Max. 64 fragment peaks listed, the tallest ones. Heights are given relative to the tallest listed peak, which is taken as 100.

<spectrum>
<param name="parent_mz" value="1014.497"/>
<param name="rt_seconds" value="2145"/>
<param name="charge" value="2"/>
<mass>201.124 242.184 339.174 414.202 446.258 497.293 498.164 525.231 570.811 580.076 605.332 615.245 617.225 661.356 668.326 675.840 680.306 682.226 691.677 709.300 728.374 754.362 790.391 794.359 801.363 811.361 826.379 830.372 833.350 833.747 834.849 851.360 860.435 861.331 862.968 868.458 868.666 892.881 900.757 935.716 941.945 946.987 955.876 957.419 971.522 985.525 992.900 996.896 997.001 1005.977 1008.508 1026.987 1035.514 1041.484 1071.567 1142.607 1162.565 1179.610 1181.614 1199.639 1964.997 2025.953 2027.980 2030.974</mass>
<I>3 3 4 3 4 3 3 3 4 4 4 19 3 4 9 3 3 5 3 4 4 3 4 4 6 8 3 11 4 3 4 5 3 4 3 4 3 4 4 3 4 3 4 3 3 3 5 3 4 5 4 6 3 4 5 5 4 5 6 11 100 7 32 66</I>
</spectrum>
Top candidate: DDNGNVTLGAPAIEGASVEAK (confidence 90%)
Elemental formula: C84H138N24O34 | Monoisotopic mass: 2026.9807 Da | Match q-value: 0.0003 | Protein: Large ribosomal subunit protein bL21 (rplU, A5FJP5) | Species: Flavobacterium johnsoniae | Measured neutral mass: 2026.979 Da | Termini: one end was not made by the enzyme | Residues whose order the peaks leave open: D1-V6, T7-L8, P11-I13, G15-S17, V18-K21
Fragment ions: y4 = 446.258; y7 = 661.356; y8 = 790.391; y11 = 1071.567; y12 = 1142.607; y13 = 1199.639; b6 = 615.245; b10 = 957.419; y2-NH3 = 201.124; y13-H2O = 1181.614; b5-H2O = 498.164; b8-H2O = 811.361; p-NH3^2 = 1005.977; p = 2027.980

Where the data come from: This sample is of Flavobacterium johnsoniae origin. The proteins were cleaved with trypsin. Instrument | timsTOF Pro.